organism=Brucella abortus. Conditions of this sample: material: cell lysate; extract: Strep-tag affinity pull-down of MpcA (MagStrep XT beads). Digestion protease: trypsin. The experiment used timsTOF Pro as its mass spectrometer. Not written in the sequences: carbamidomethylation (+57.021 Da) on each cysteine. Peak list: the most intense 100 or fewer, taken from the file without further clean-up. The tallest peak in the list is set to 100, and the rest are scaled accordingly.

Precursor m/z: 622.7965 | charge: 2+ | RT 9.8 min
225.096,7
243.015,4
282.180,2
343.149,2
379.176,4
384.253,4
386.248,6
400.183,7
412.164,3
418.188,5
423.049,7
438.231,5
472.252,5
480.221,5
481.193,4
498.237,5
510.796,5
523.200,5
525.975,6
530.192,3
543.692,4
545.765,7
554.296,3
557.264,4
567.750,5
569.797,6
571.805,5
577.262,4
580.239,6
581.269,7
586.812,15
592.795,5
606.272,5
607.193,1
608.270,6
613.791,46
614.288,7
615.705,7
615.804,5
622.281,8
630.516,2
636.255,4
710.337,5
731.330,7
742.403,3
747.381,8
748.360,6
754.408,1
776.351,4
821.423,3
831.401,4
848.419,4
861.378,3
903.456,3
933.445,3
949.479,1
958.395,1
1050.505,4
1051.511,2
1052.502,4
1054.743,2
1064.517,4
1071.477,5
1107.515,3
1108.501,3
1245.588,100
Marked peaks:
* 577.26 = y5
* 747.38 = y7
* 848.42 = y8
* 949.48 = y9
* 1050.51 = y10
* 1107.52 = y11
* 498.24 = b5
* 831.40 = y8-NH3
* 545.77 = y11-NH3++
* 379.18 = b4-H2O
* 480.22 = b5-H2O
* 613.79 = precursor-H2O++
* 614.29 = precursor-H2O++ M+1
* 1051.51 = y10 M+1
Candidate: HGTTTGISAEDR
Conf.: 0.90
Modifications: none
Precursor error: -0.7 ppm
Backbone bonds with an ion: 6 of 11
Source protein: 3,4-dihydroxy-2-butanone 4-phosphate synthase (ribB, Q2YMF7)
Neutral mass: 1243.578 Da
Stretches of unproven order: G6-I7, S8-R12